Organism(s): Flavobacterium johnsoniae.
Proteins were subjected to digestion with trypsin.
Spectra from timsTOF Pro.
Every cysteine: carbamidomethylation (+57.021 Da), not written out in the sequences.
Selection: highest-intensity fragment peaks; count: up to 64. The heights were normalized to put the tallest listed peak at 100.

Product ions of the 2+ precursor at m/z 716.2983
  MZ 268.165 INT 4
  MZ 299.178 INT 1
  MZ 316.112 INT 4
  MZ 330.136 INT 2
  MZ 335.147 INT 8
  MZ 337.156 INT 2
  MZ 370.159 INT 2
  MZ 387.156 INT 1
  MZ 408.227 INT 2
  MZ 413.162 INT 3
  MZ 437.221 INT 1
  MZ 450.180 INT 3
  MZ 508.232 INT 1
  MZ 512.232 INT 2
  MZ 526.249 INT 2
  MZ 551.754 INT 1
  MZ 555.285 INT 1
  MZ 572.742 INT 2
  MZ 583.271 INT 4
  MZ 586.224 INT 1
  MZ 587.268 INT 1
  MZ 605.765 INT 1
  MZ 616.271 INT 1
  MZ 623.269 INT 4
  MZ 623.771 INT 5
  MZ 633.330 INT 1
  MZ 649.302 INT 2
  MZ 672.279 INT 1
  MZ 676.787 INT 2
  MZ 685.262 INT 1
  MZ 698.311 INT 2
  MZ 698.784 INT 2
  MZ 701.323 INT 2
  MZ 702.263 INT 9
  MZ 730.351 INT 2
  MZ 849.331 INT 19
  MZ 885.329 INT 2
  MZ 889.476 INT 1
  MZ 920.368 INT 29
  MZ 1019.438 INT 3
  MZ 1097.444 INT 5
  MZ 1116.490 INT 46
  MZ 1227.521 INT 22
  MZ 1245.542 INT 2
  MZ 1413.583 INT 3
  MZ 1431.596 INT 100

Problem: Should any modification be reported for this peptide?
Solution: No reportable modification.

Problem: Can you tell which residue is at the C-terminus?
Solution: Arginine (R).

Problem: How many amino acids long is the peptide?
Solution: Peptide length = 12 residues.

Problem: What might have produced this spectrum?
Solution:
* GEEPVAFDHDCR | very high

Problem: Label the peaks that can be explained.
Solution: y2 +CR (335.15) | y3 +D (450.18) | y5 +DH (702.26) | y6 +F (849.33) | y7 +A (920.37) | y8 +V (1019.44) | y9 +P (1116.49) | y10 +E (1245.54) | y10 2+ (623.27) | b3 +GEE (316.11) | b4 +P (413.16) | b5 +V (512.23) | b6 +A (583.27) | b7 +F (730.35) | b10 +DHD (1097.44) | y10-H2O (1227.52) | prec (1431.60) | PVA internal (268.17)

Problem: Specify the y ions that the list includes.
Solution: y2, y3, y5, y6, y7, y8, y9 and y10.